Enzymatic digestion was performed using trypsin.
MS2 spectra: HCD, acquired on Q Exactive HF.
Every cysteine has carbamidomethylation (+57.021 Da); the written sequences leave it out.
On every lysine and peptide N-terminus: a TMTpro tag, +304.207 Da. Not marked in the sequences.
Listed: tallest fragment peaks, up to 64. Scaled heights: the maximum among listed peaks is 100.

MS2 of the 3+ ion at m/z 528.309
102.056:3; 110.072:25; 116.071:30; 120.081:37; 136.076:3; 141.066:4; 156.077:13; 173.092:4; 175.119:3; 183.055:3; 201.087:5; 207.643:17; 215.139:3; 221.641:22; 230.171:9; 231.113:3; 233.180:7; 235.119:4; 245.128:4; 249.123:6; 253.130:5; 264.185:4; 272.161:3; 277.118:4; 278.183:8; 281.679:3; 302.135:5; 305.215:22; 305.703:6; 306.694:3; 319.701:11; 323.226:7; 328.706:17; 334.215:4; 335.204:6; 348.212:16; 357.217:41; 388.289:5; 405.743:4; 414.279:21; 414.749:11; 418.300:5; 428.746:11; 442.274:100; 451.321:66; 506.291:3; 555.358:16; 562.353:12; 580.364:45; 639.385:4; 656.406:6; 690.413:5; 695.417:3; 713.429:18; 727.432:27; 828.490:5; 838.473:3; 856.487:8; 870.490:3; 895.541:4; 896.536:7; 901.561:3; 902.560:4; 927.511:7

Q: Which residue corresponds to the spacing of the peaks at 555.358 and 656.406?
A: Measured gap 101.048 versus residue mass 101.048: a match to threonine (T).

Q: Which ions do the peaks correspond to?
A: 451.321 y1; 580.364 y2; 727.432 y3; 870.490 y4; 927.511 y5; 442.274 b1; 221.641 b1++; 555.358 b2; 278.183 b2++; 656.406 b3; 328.706 b3++; 713.429 b4; 357.217 b4++; 856.487 b5; 428.746 b5++; 562.353 y2-H2O; 281.679 y2-H2O++; 319.701 b3-H2O++; 695.417 b4-H2O; 348.212 b4-H2O++; 838.473 b5-H2O; 414.279 a1; 828.490 a5; 173.092 int. GE[Methyl]-CO; 201.087 int. GE[Methyl]; 215.139 int. LT; 249.123 int. FE-CO; 272.161 int. LTG; 277.118 int. FE; 302.135 int. TGE[Methyl]; 102.056 Imm-E; 110.072 Imm-H; 120.081 Imm-F; 305.215 intact tag

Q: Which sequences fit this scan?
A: HLTGE[Methyl]FEK, very likely

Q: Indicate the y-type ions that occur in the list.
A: y1, y2, y3, y4 and y5.

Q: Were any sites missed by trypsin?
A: None.